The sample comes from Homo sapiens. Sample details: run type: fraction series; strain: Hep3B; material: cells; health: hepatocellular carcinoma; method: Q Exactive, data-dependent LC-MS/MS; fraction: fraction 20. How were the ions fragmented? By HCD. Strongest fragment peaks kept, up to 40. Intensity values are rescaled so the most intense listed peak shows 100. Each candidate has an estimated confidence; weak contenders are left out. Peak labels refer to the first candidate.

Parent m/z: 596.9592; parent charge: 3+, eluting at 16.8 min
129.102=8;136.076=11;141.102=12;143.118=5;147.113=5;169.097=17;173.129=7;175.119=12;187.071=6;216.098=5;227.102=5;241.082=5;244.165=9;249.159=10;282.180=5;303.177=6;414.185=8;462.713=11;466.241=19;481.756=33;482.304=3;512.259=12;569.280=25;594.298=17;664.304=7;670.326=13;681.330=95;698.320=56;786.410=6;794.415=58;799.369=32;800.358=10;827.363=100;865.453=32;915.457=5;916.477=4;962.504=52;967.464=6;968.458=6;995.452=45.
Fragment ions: y1 +R 175.119, y2 +Q 303.177, y3 +Y 466.241, y4 +Q 594.298, y5 +S 681.330, y6 +L 794.415, y7 +A 865.453, y8 +P 962.504, y8²⁺ 481.756, b6 512.259, b7 +G 569.280, b8 +E 698.320, b9 +E 827.363, b9²⁺ 414.185, b10²⁺ +P 462.713, b11 +A 995.452, y5-NH3 664.304, b16-NH3²⁺ 799.369, a8 670.326, a11 967.464, internal PA-CO 141.102, internal PA 169.097, internal GE 187.071, internal SQ 216.098, internal EP 227.102, internal PAL 282.180, imm Y 136.076
Candidates, best first:
- RGPSGGGEEPALSQYQR (confident, 99%)
Modified residues: none | Monoisotopic mass: 1787.8551 Da | Error: +0.4 ppm | Share of listed intensity explained: 90% | Protein: Nuclear pore complex protein Nup88 (NUP88, Q99567) | Taxon: Homo sapiens